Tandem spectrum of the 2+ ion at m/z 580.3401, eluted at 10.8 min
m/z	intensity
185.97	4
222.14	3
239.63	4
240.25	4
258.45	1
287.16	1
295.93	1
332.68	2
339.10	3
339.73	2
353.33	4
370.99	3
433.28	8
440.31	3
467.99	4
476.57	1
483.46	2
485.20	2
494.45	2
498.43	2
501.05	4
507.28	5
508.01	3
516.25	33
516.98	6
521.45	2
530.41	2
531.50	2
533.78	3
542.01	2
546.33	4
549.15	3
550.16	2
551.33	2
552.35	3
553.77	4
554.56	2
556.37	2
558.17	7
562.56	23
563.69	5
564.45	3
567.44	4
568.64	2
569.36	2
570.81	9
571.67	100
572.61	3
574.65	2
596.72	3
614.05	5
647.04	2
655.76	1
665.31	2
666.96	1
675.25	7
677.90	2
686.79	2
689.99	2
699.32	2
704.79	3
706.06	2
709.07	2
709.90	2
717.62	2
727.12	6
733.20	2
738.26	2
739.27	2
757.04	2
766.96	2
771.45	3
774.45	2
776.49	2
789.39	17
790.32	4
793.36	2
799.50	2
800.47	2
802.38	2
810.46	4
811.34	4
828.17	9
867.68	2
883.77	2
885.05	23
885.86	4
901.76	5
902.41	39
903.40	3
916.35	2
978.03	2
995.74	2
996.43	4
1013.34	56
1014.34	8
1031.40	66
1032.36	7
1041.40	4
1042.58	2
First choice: KELNELTGKK
Confidence: 99%
Alternative assignments: none close
Modifications: none
Monoisotopic mass: 1158.6608 Da
Mass error: +4.1 ppm
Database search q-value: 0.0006
Protein match: Small ribosomal subunit protein uS3 (rpsC, A0A2T5IP89)
Position in protein: 88-97
Precursor neutral mass: 1158.666 Da
Order not fixed by the main ion series: G8-K9
Annotated peaks: 370.99 = b3, 433.28 = y4, 467.99 = b4-NH3, 516.25 = y9^2, 546.33 = y5, 614.05 = b5, 675.25 = y6, 727.12 = b6, 789.39 = y7, 790.32 = y7 13C, 811.34 = b7-NH3, 828.17 = b7, 902.41 = y8, 903.40 = y8 13C, 996.43 = b9-NH3, 1013.34 = b9, 1014.34 = b9 13C, 1031.40 = y9, 1032.36 = y9 13C

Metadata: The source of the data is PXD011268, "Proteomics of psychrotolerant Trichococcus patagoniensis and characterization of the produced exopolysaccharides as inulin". Sample: Trichococcus patagoniensis. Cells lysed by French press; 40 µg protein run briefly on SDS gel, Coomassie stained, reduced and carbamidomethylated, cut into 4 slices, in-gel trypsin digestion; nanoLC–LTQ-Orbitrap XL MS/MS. Sample conditions: strain: DSM 18806T; material: cells; treatment: growth at 30 °C; extract: French press lysate, in-gel tryptic digest; fraction: gel slice c. The proteins were cleaved with trypsin. Fragmented using CID. Fragment tolerance: 0.5 m/z.